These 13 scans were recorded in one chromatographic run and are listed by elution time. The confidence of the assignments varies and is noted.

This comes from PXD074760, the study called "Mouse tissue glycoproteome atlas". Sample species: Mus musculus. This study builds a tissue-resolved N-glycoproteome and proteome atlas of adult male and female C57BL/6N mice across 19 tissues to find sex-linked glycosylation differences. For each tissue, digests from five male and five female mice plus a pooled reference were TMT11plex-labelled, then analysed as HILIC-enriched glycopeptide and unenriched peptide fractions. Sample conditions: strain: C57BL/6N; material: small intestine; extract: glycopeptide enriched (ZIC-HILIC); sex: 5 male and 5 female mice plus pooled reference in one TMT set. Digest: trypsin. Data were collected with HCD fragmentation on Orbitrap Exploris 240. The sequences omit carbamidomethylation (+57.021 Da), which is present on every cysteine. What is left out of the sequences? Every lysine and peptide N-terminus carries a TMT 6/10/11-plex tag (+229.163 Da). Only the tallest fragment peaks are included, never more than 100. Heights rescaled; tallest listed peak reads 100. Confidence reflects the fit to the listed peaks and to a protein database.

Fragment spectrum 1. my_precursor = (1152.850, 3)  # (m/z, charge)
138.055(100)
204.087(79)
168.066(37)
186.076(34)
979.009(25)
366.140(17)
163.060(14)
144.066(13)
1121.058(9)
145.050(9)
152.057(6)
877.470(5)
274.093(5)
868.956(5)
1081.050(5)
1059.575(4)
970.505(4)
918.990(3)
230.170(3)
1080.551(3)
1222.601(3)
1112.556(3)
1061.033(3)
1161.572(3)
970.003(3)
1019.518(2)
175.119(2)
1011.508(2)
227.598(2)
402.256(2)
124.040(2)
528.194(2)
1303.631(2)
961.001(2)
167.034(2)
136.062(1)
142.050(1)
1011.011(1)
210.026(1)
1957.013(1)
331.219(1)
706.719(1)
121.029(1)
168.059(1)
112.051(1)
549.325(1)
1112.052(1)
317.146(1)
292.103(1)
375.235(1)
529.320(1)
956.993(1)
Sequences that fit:
1. TAFQNGTESTIVTR with an N-glycan of about 1703 Da, composition not settled | probable
Ions assigned: {"138.055": "oxonium HexNAc fragment", "144.066": "oxonium HexNAc fragment", "168.066": "oxonium HexNAc-2H2O", "175.119": "y1", "186.076": "oxonium HexNAc-H2O", "204.087": "oxonium HexNAc", "230.170": "cleaved tag", "331.219": "b1", "366.140": "oxonium HexHexNAc", "375.235": "y3", "402.256": "b2", "528.194": "oxonium Hex2HexNAc", "549.325": "b3", "877.470": "Y0 2+", "979.009": "Y1 2+", "1080.551": "Y2 2+", "1081.050": "Y2 2+ M+1", "1161.572": "Y3 2+", "1957.013": "Y1"}

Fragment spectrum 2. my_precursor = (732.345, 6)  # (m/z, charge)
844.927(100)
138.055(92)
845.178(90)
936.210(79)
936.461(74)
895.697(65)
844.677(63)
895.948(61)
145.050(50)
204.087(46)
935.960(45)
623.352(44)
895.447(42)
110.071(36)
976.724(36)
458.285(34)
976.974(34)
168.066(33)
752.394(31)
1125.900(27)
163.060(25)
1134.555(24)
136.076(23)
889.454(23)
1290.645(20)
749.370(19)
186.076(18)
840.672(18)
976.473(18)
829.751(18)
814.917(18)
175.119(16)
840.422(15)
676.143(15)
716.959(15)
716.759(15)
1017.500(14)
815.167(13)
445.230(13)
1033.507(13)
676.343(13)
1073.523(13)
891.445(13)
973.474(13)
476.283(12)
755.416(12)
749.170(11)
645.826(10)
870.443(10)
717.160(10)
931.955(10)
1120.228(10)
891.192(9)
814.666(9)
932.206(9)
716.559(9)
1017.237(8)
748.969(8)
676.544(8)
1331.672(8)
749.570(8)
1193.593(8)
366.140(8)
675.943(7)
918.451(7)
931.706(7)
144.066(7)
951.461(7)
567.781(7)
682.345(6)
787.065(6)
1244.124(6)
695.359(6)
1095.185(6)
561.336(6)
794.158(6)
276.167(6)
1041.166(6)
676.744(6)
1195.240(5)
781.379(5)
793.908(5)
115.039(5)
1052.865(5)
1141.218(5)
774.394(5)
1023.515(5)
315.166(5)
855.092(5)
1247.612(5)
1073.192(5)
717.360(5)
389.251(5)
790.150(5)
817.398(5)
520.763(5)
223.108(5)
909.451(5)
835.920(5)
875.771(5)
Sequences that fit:
1. LDCRHEN[Glycan:HexNAc2Hex5]NTKDNSIQHEFSLTR | probable
Source protein: Thy-1 membrane glycoprotein (Thy1, P01831) | Stretches of unproven order: L1-D2, C3-E6, N7-D11, N12-Q15
Ions assigned: {"110.071": "immonium H", "138.055": "oxonium HexNAc fragment", "144.066": "oxonium HexNAc fragment", "168.066": "oxonium HexNAc-2H2O", "175.119": "y1", "186.076": "oxonium HexNAc-H2O", "204.087": "oxonium HexNAc", "276.167": "y2", "315.166": "int NSI", "366.140": "oxonium HexHexNAc", "389.251": "y3", "445.230": "y7 2+", "458.285": "b2", "476.283": "y4", "520.763": "b6 2+", "623.352": "y5", "675.943": "Y1 5+", "676.143": "Y1 5+ M+1", "676.343": "Y1 5+ M+2", "676.544": "Y1 5+ M+3", "716.559": "Y2 5+", "716.759": "Y2 5+ M+1", "716.959": "Y2 5+ M+2", "717.160": "Y2 5+ M+3", "748.969": "Y3 5+", "749.170": "Y3 5+ M+1", "749.370": "Y3 5+ M+2", "749.570": "Y3 5+ M+3", "752.394": "y6", "781.379": "Y4 5+", "793.908": "Y0 4+", "794.158": "Y0 4+ M+1", "844.677": "Y1 4+", "844.927": "Y1 4+ M+1", "845.178": "Y1 4+ M+2", "889.454": "y7", "895.447": "Y2 4+", "895.697": "Y2 4+ M+1", "895.948": "Y2 4+ M+2", "935.960": "Y3 4+", "936.210": "Y3 4+ M+1", "936.461": "Y3 4+ M+2", "976.473": "Y4 4+", "976.724": "Y4 4+ M+1", "976.974": "Y4 4+ M+2", "1125.900": "Y1 3+", "1193.593": "Y2 3+", "1247.612": "Y3 3+", "1331.672": "y11"}

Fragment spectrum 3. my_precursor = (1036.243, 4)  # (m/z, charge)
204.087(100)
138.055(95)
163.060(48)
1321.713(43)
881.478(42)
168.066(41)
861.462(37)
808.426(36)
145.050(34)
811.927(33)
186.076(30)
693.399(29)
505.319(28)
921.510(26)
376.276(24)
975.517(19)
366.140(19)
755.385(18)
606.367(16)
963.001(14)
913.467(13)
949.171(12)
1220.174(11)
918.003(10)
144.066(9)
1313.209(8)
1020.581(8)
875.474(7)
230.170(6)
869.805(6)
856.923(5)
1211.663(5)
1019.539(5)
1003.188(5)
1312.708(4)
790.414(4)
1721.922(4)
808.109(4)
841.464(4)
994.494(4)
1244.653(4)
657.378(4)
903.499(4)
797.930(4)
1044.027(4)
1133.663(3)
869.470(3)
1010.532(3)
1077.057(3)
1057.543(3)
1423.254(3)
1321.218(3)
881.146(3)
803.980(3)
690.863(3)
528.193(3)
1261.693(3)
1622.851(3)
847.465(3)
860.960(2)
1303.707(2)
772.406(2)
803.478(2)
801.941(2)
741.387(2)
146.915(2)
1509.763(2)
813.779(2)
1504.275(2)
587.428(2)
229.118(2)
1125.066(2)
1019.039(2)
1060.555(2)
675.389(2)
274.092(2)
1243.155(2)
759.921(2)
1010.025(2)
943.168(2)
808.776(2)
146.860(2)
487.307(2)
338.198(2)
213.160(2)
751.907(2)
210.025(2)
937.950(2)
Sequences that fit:
1. KTNQSCELVIDSTEK carrying about 1703 Da of N-glycan of unsettled composition | probable
Ions assigned: {"138.055": "oxonium HexNAc fragment", "144.066": "oxonium HexNAc fragment", "168.066": "oxonium HexNAc-2H2O", "186.076": "oxonium HexNAc-H2O", "204.087": "oxonium HexNAc", "213.160": "int LV", "229.118": "int ID", "230.170": "cleaved tag", "338.198": "y4-H2O 2+", "366.140": "oxonium HexHexNAc", "376.276": "y1", "487.307": "y2-H2O", "505.319": "y2", "528.193": "oxonium Hex2HexNAc", "587.428": "b1", "606.367": "y3", "675.389": "y4-H2O", "693.399": "y4", "755.385": "y11 2+", "759.921": "b9 2+", "790.414": "y5-H2O", "808.426": "y5", "813.779": "Y0 3+", "881.478": "Y1 3+", "903.499": "y6-H2O", "921.510": "y6", "949.171": "Y2 3+", "1003.188": "Y3 3+", "1020.581": "y7", "1133.663": "y8", "1220.174": "Y0 2+", "1321.713": "Y1 2+", "1423.254": "Y2 2+", "1504.275": "Y3 2+", "1509.763": "y11"}

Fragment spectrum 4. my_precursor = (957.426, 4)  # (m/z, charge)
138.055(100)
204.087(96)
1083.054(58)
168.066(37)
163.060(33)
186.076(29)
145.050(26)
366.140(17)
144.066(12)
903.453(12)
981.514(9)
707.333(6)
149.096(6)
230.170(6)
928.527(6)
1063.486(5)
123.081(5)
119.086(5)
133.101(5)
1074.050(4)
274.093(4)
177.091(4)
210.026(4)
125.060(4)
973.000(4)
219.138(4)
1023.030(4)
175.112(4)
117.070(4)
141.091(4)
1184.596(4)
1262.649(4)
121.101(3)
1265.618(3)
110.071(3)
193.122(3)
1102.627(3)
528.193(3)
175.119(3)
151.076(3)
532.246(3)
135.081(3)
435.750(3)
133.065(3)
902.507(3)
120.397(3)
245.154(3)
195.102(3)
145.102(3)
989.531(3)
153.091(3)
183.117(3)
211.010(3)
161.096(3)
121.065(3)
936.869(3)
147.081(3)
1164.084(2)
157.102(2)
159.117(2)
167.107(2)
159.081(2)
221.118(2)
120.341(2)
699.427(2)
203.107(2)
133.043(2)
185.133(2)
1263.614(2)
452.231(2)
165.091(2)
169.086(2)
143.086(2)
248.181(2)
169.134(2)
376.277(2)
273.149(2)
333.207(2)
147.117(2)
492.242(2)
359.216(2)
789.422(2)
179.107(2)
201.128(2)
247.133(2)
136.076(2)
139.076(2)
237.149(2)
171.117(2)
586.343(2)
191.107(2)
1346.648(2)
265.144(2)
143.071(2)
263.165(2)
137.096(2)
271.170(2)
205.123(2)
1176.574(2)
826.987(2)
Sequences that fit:
1. ELNISICPVSQTSER carrying about 1865 Da of N-glycan of unsettled composition | probable
Ions assigned: {"133.043": "immonium C(cam)", "138.055": "oxonium HexNAc fragment", "144.066": "oxonium HexNAc fragment", "168.066": "oxonium HexNAc-2H2O", "175.119": "y1", "186.076": "oxonium HexNAc-H2O", "204.087": "oxonium HexNAc", "230.170": "cleaved tag", "359.216": "b1", "366.140": "oxonium HexHexNAc", "452.231": "y8 2+", "492.242": "y4", "528.193": "oxonium Hex2HexNAc", "532.246": "y9 2+", "586.343": "b3", "699.427": "b4", "707.333": "y6", "903.453": "y8", "981.514": "Y0 2+", "1063.486": "y9", "1083.054": "Y1 2+", "1176.574": "y10", "1184.596": "Y2 2+", "1263.614": "y11", "1265.618": "Y3 2+", "1346.648": "Y4 2+"}

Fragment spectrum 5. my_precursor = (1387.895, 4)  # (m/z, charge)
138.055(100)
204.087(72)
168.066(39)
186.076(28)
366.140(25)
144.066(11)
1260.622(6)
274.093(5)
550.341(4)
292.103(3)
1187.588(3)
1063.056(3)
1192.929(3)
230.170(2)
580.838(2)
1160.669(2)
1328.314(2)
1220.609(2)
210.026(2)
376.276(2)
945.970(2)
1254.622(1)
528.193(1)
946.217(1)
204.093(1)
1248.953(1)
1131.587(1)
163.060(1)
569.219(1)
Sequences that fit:
1. TSGNVKDYVSINLCDHYGCVGNDSSK plus an N-glycan near 1972 Da; its composition is open | probable
Ions assigned: {"138.055": "oxonium HexNAc fragment", "144.066": "oxonium HexNAc fragment", "168.066": "oxonium HexNAc-2H2O", "186.076": "oxonium HexNAc-H2O", "204.087": "oxonium HexNAc", "230.170": "cleaved tag", "366.140": "oxonium HexHexNAc", "376.276": "y1", "528.193": "oxonium Hex2HexNAc", "550.341": "y3", "580.838": "b7 2+", "1063.056": "b15 2+", "1131.587": "b16 2+", "1160.669": "b7", "1192.929": "Y0 3+", "1260.622": "Y1 3+", "1328.314": "Y2 3+"}

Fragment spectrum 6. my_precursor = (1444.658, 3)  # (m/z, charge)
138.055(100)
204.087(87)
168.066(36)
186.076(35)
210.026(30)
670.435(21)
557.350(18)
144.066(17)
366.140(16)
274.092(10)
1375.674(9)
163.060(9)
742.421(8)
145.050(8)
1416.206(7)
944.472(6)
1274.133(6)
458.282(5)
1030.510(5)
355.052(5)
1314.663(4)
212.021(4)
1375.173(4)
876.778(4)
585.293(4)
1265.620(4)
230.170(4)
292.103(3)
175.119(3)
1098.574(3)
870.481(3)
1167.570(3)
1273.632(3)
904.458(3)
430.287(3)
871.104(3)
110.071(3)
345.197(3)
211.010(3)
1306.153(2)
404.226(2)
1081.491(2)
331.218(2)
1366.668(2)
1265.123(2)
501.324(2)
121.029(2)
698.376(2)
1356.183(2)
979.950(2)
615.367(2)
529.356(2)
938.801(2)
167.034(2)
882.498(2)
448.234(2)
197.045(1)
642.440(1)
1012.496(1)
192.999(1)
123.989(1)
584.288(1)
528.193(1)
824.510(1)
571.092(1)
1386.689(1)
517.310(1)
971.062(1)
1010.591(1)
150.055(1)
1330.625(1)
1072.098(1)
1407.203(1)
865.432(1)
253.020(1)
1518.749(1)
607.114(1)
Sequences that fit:
1. DLVIPGWNSSYHCQPQITQR with an N-glycan of about 1703 Da, composition not settled, taking the precursor as the M+1 isotope peak | probable
Ions assigned: {"110.071": "immonium H", "138.055": "oxonium HexNAc fragment", "144.066": "oxonium HexNAc fragment", "168.066": "oxonium HexNAc-2H2O", "175.119": "y1", "186.076": "oxonium HexNAc-H2O", "204.087": "oxonium HexNAc", "230.170": "cleaved tag", "345.197": "b1", "366.140": "oxonium HexHexNAc", "404.226": "y3", "430.287": "a2", "458.282": "b2", "517.310": "y4", "528.193": "oxonium Hex2HexNAc", "529.356": "a3", "557.350": "b3", "584.288": "y9 2+", "642.440": "a4", "670.435": "b4", "742.421": "y6", "824.510": "b6", "870.481": "y7", "876.778": "Y0 3+", "944.472": "Y1 3+", "979.950": "y16 2+", "1010.591": "b7", "1012.496": "y8-H2O", "1030.510": "y8", "1167.570": "y9", "1314.663": "Y0 2+", "1330.625": "y10", "1416.206": "Y1 2+"}

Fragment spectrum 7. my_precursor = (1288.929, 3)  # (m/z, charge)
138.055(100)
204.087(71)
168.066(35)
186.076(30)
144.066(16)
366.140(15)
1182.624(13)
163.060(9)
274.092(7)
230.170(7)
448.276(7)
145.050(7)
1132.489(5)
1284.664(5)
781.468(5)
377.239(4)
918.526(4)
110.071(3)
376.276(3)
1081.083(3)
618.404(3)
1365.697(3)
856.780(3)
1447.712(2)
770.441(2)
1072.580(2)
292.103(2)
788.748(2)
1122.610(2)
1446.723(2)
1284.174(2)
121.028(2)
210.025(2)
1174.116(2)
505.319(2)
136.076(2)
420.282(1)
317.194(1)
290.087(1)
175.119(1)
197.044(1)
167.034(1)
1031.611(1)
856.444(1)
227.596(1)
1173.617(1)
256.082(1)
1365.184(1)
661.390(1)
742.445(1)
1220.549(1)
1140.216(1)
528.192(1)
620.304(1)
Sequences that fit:
1. DNATQEEILHYLEK with an N-glycan of about 1703 Da, composition not settled, taking the precursor as the M+1 isotope peak | probable
Ions assigned: {"110.071": "immonium H", "136.076": "immonium Y", "138.055": "oxonium HexNAc fragment", "144.066": "oxonium HexNAc fragment", "168.066": "oxonium HexNAc-2H2O", "186.076": "oxonium HexNAc-H2O", "204.087": "oxonium HexNAc", "230.170": "cleaved tag", "366.140": "oxonium HexHexNAc", "376.276": "y1", "505.319": "y2", "528.192": "oxonium Hex2HexNAc", "618.404": "y3", "781.468": "y4", "788.748": "Y1 3+", "856.444": "Y2 3+", "856.780": "Y2 3+ M+1", "918.526": "y5", "1031.611": "y6", "1081.083": "Y0 2+", "1182.624": "Y1 2+", "1284.174": "Y2 2+", "1365.184": "Y3 2+", "1365.697": "Y3 2+ M+1"}

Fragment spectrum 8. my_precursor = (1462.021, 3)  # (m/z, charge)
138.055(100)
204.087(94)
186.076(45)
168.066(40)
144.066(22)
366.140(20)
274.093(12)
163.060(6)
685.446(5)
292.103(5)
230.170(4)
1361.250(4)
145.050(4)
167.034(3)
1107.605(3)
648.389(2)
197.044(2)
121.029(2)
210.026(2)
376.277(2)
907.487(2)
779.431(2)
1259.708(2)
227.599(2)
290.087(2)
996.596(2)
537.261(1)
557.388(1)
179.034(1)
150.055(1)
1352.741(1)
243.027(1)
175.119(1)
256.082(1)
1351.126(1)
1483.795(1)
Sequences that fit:
1. LTLQPVDNSTISLQMGTNK with an N-glycan of about 1865 Da, composition not settled, taking the precursor as the M+1 isotope peak | probable
Ions assigned: {"138.055": "oxonium HexNAc fragment", "144.066": "oxonium HexNAc fragment", "168.066": "oxonium HexNAc-2H2O", "186.076": "oxonium HexNAc-H2O", "204.087": "oxonium HexNAc", "230.170": "cleaved tag", "366.140": "oxonium HexHexNAc", "376.277": "y1", "557.388": "b3", "648.389": "y4", "685.446": "b4", "779.431": "y5", "907.487": "y6", "996.596": "b7", "1107.605": "y8", "1259.708": "Y0 2+", "1361.250": "Y1 2+"}

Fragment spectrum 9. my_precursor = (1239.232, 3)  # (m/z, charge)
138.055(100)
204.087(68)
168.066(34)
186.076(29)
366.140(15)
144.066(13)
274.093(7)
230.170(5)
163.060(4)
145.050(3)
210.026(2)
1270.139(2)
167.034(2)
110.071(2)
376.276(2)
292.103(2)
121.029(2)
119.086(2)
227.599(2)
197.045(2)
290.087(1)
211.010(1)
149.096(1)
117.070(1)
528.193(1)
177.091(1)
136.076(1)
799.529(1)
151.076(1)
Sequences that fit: unknown

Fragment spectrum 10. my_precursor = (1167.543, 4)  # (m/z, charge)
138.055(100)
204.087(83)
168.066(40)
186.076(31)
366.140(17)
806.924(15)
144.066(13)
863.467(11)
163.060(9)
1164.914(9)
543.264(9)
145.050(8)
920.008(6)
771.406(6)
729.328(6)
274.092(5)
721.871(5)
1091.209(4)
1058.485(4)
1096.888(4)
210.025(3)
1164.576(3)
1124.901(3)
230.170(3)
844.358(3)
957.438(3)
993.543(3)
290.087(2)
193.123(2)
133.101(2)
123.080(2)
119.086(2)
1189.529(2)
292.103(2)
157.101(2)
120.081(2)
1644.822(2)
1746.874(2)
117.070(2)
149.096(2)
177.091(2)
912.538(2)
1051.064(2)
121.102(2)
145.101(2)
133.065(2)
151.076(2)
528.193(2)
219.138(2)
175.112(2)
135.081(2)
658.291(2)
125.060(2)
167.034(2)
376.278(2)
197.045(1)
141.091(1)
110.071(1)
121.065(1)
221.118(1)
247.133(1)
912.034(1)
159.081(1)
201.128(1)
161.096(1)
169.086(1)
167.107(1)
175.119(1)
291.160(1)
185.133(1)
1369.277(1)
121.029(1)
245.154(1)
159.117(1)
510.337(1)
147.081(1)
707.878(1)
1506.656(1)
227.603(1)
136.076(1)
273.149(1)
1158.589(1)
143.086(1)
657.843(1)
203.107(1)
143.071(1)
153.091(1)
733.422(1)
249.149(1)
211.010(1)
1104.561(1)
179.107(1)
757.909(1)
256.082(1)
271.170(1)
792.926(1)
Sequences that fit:
1. AEFRPAGQNNQVAILFNMTLDADGHSSR carrying about 1379 Da of N-glycan of unsettled composition | probable
Ions assigned: {"110.071": "immonium H", "120.081": "immonium F", "138.055": "oxonium HexNAc fragment", "144.066": "oxonium HexNAc fragment", "168.066": "oxonium HexNAc-2H2O", "175.119": "y1", "186.076": "oxonium HexNAc-H2O", "204.087": "oxonium HexNAc", "230.170": "cleaved tag", "366.140": "oxonium HexHexNAc", "528.193": "oxonium Hex2HexNAc", "543.264": "y5", "657.843": "b10 2+", "658.291": "y6", "721.871": "b11 2+", "729.328": "y7", "733.422": "b4", "771.406": "b12 2+", "806.924": "b13 2+", "844.358": "y8", "863.467": "b14 2+", "920.008": "b15 2+", "957.438": "y9", "993.543": "b16 2+", "1058.485": "y10", "1096.888": "Y0 3+", "1164.576": "Y1 3+", "1164.914": "Y1 3+ M+1", "1189.529": "y11", "1644.822": "Y0 2+"}

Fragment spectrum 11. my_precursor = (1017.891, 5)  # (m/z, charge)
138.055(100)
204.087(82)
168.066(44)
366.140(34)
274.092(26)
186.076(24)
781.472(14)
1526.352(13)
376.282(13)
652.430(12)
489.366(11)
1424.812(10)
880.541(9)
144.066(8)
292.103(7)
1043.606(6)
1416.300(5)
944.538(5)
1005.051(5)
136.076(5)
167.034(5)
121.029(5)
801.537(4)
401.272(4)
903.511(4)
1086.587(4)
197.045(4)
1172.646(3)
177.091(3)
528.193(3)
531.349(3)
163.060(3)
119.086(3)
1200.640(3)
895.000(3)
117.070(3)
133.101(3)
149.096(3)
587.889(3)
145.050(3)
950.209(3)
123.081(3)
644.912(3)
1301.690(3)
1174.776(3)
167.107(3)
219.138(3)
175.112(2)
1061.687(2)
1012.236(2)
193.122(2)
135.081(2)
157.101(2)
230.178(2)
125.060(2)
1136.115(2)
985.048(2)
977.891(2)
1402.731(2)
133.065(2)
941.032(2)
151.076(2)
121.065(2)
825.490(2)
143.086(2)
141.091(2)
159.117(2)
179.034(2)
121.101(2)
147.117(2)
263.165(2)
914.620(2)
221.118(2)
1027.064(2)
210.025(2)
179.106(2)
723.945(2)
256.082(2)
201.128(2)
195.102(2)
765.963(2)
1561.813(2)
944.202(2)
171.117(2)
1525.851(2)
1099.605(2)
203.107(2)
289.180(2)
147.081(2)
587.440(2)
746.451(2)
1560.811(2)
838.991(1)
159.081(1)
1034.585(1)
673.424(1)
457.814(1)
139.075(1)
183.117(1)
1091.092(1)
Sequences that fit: no peptide assigned

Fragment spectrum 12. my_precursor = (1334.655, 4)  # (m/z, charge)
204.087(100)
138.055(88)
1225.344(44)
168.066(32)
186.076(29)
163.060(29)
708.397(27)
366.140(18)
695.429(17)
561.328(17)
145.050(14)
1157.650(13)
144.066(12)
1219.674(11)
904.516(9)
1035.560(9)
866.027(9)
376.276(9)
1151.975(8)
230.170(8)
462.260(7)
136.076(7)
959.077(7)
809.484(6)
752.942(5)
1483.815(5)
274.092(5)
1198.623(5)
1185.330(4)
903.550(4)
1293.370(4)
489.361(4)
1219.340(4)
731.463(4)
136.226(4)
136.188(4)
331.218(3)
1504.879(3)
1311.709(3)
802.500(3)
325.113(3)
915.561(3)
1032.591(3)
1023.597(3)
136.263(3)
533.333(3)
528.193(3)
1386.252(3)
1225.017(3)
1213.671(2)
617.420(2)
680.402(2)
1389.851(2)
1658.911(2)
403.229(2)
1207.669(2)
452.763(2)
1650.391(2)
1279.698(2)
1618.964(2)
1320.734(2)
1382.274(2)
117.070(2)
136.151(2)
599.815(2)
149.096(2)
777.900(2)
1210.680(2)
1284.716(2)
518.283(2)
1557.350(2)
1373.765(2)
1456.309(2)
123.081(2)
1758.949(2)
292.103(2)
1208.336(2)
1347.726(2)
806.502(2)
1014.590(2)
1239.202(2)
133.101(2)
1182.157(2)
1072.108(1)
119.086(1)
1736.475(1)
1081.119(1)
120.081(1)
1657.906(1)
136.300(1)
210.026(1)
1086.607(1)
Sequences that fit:
1. TMVFPVMYLNESVLIDKETANQLK plus an N-glycan near 1865 Da; its composition is open | probable
Ions assigned: {"120.081": "immonium F", "136.076": "immonium Y", "138.055": "oxonium HexNAc fragment", "144.066": "oxonium HexNAc fragment", "168.066": "oxonium HexNAc-2H2O", "186.076": "oxonium HexNAc-H2O", "204.087": "oxonium HexNAc", "230.170": "cleaved tag", "331.218": "b1", "366.140": "oxonium HexHexNAc", "376.276": "y1", "462.260": "b2", "489.361": "y2", "528.193": "oxonium Hex2HexNAc", "533.333": "a3", "561.328": "b3", "617.420": "y3", "680.402": "a4", "695.429": "y8 2+", "708.397": "b4", "731.463": "y4", "752.942": "y9 2+", "802.500": "y5", "809.484": "y10 2+", "866.027": "y11 2+", "903.550": "y6", "904.516": "b6", "915.561": "y12 2+", "959.077": "y13 2+", "1014.590": "y7-H2O", "1023.597": "y14 2+", "1032.591": "y7", "1035.560": "b7", "1072.108": "y15-NH3 2+", "1157.650": "Y0 3+", "1198.623": "b8", "1225.344": "Y1 3+", "1311.709": "b9", "1373.765": "y20-NH3 2+", "1382.274": "y20 2+", "1389.851": "y8", "1504.879": "y9"}

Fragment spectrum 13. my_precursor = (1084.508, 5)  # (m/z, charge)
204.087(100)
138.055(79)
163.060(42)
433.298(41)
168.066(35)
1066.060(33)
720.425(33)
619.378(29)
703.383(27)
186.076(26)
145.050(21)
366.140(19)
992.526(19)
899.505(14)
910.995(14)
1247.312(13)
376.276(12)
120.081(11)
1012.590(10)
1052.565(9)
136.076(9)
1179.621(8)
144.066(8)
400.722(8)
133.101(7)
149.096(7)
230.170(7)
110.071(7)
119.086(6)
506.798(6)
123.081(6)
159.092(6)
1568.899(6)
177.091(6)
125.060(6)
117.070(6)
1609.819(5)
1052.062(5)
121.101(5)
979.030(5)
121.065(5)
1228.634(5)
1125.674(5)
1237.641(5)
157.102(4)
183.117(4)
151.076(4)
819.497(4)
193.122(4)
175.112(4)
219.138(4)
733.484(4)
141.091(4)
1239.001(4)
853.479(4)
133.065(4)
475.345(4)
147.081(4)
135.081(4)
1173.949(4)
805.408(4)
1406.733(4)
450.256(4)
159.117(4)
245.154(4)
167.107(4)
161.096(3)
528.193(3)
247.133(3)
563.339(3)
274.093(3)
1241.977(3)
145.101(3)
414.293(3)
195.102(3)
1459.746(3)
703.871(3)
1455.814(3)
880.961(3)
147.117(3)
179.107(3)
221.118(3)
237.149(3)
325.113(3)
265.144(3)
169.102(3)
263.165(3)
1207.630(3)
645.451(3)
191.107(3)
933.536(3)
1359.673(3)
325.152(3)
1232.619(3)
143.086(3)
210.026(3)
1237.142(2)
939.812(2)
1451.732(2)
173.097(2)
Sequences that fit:
1. ALSSDPVIIGCLIHDYFPSGTMNVTWGK carrying about 1882 Da of N-glycan of unsettled composition | probable
Ions assigned: {"110.071": "immonium H", "120.081": "immonium F", "136.076": "immonium Y", "138.055": "oxonium HexNAc fragment", "144.066": "oxonium HexNAc fragment", "159.092": "immonium W", "168.066": "oxonium HexNAc-2H2O", "186.076": "oxonium HexNAc-H2O", "204.087": "oxonium HexNAc", "230.170": "cleaved tag", "274.093": "oxonium NeuAc-H2O", "366.140": "oxonium HexHexNAc", "376.276": "y1", "414.293": "b2", "433.298": "y2", "528.193": "oxonium Hex2HexNAc", "619.378": "y3", "703.383": "b5", "703.871": "y11 2+", "720.425": "y4", "819.497": "y5", "853.479": "b14 2+", "899.505": "b7", "910.995": "b15 2+", "933.536": "y6", "992.526": "b16 2+", "1012.590": "b8", "1066.060": "b17 2+", "1125.674": "b9", "1179.621": "Y0 3+", "1237.142": "b21 2+", "1237.641": "b21 2+ M+1", "1247.312": "Y1 3+", "1359.673": "b23 2+", "1406.733": "y11", "1455.814": "b12", "1459.746": "b25 2+", "1568.899": "b13", "1609.819": "y27-H2O 2+"}